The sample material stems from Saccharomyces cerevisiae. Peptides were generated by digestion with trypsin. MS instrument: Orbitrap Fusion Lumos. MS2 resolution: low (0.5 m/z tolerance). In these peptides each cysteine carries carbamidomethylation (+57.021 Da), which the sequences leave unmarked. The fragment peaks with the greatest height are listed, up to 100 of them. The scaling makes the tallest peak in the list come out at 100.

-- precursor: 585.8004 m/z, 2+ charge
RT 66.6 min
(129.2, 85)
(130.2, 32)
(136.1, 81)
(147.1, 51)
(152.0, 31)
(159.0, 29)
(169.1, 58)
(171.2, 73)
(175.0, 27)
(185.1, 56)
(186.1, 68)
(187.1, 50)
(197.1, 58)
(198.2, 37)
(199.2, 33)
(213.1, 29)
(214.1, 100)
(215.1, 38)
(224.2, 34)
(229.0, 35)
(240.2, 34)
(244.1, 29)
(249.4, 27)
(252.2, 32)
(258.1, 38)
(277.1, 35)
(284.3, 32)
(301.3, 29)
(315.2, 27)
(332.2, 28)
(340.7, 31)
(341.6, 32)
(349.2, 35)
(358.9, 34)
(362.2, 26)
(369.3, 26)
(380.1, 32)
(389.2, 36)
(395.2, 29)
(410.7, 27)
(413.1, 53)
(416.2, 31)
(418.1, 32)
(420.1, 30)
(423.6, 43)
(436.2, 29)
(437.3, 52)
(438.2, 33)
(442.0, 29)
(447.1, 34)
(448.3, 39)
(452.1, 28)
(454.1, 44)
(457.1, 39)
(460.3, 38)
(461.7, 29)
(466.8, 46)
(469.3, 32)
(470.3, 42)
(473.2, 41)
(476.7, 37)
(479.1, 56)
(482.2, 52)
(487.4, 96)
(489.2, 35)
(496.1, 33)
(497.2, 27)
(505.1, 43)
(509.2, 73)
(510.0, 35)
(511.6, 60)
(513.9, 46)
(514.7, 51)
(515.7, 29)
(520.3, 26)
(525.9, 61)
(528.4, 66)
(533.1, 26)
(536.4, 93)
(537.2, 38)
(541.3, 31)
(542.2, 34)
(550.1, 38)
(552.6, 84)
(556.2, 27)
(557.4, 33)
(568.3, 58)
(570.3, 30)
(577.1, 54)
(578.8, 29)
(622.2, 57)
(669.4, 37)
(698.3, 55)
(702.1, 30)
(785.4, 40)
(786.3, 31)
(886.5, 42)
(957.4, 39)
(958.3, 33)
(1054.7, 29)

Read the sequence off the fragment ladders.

Neutral precursor mass: 1169.586 Da, from m/z 585.8004 at charge 2+.

y series read C-terminus first; origin at water plus a proton (19.018):
y1 147.1: +128.1 = K/Q
y3 349.2: +202.1 = maybe A + M, or D + S, or T + T; order not shown
y4 509.2: +160.0 = C(+57.02)
y5 622.2: +113.0 = L/I
y6 785.4: +163.2 = Y
y7 886.5: +101.1 = T
y8 957.4: +70.9 = A
From the last y ion to the whole peptide (MH+): 213.2 = maybe G + R, or N + V; order not shown

From these steps alone: (213.2 Da)ATYLC(202.1 Da)(K/Q). Leu and Ile weigh the same, so both are written L.

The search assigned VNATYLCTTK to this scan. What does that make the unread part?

- VN: calculated 213.111, observed 213.2
- TT: calculated 202.095, observed 202.1
Peptide mass: 1169.575 Da (calculated).

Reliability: high
Interpreted peaks:
136.1: immonium Y
147.1: y(1)
186.1: a(2)
214.1: b(2)
332.2: y(3)-NH3
349.2: y(3)
369.3: b(4)-NH3
509.2: y(4)
536.4: y(9)++
577.1: precursor-H2O++
622.2: y(5)
785.4: y(6)
886.5: y(7)
957.4: y(8)